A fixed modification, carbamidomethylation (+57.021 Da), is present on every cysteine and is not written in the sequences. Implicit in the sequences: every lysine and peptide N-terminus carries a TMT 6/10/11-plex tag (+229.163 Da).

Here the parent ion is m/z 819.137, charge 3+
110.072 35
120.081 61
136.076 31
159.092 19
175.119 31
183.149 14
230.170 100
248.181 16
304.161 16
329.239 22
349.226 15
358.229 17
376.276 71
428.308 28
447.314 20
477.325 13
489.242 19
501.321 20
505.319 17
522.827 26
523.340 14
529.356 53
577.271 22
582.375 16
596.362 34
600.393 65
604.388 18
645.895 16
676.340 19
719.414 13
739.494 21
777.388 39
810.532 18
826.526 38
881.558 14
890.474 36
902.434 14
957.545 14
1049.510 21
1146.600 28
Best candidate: GLTVPIASIDIPSGWDVEK
Reliability: almost certain
Mods: only the fixed ones
Chemical formula: C107[13C]8H185N23[15N]2O33
Calculated mass: 2454.3776 Da
Share of listed intensity explained: 35%
Cleavages seen: 9 of 18
Protein's organism: Homo sapiens
Neutral mass: 2454.389 Da
Stretches of unproven order: G1-T3, P5-I6, S8-I11, P12-W15
Assigned peaks: 376.276 -> y(1), 505.319 -> y(2), 604.388 -> y(3), 719.414 -> y(4), 1146.600 -> y(8), 501.321 -> b(3), 600.393 -> b(4), 810.532 -> b(6), 881.558 -> b(7), 159.092 -> immonium W, 230.170 -> cleaved tag

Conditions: The sample originates from Homo sapiens. Sample details: run type: fraction series; material: synovial tissue; mixed groups: rheumatoid arthritis pools and osteoarthritis pools; extract: high pH reversed-phase peptide fraction. Protein cleavage by trypsin. Spectra from Q Exactive, fragmentation method HCD.